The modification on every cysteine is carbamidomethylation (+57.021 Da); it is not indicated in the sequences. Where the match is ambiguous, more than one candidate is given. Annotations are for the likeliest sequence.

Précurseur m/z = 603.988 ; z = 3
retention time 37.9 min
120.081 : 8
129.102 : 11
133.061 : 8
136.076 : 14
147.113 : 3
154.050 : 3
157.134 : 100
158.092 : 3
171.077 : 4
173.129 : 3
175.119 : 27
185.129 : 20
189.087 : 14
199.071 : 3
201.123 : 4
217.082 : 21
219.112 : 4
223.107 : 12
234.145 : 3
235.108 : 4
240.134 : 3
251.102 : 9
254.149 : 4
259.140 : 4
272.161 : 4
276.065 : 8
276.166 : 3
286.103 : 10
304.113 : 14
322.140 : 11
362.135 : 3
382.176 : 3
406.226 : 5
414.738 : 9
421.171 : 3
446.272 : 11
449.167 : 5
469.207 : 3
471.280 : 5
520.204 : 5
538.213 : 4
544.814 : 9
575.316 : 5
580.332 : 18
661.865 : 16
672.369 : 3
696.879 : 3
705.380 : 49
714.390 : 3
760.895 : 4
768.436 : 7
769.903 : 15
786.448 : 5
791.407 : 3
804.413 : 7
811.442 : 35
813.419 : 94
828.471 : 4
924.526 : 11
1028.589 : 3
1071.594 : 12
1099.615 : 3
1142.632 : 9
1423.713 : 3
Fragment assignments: y1 +R (175.12), y2 +T (276.17), y4 +AV (446.27), y5 +E (575.32), y7 +PR (828.47), y7(2+) (414.74), y8(2+) +L (471.28), y9(2+) +F (544.81), y10(2+) +A (580.33), y11(2+) +Y (661.87), y12(2+) +S (705.38), y13(2+) +E (769.90), y14(2+) +S (813.42), b2 +AI (185.13), b3 +S (272.16), y1-NH3 (158.09), y2-NH3 (259.14), y6-NH3 (714.39), y7-NH3 (811.44), y7-NH3(2+) (406.23), y8-NH3 (924.53), y9-NH3 (1071.59), y10-NH3 (1142.63), y13-H2O(2+) (760.90), y14-H2O(2+) (804.41), b3-H2O (254.15), a2 (157.13), internal IS-CO (173.13), internal SE-CO (189.09), internal SE-H2O (199.07), internal IS (201.12), internal SE (217.08), internal AF (219.11), internal SY-CO (223.11), internal YA (235.11), internal SY (251.10), internal SES-H2O (286.10), internal SES (304.11), internal SYA (322.14), internal YAF (382.18), internal SYAF (469.21), F immonium (120.08), Y immonium (136.08)
Candidates:
* AISESYAFLPREAVTR [99%]
Modifications: none
Calculated monoisotopic mass: 1808.9421 Da
Explained intensity: 87%
Backbone bonds with an ion: 12 of 15
Order not shown by the fragments: A1-I2, P10-R11, A13-V14

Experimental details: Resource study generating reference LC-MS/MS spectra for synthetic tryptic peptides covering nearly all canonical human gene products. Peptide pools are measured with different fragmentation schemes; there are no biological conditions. Conditions of this sample: run type: standard. Peptides were fragmented with HCD. Sample: chemically synthesised peptides.